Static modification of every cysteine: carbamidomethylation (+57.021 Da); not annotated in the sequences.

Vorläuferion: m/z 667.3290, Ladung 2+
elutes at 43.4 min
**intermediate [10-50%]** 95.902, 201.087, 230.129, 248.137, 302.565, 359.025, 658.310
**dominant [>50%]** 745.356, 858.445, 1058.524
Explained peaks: 745.356 [y(7)]; 858.445 [y(8)]; 1058.524 [y(10)]; 248.137 [a(2)]; 658.310 [precursor-H2O 2+]; 201.087 [internal AE]
First choice: QFAELNANSPSR
Probability correct: 0.90
PTMs: none | Monoisotopic mass: 1332.6422 Da | Precursor mass error: +0.9 ppm | Explained intensity: 77% | Bonds covered: 3 of 11 | Measured neutral mass: 1332.643 Da

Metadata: This sample is of Microbacterium sp. origin. Conditions of this sample: strain: Viu2A. Protein digestion was performed with trypsin. Mass spectrometer: Q Exactive HF.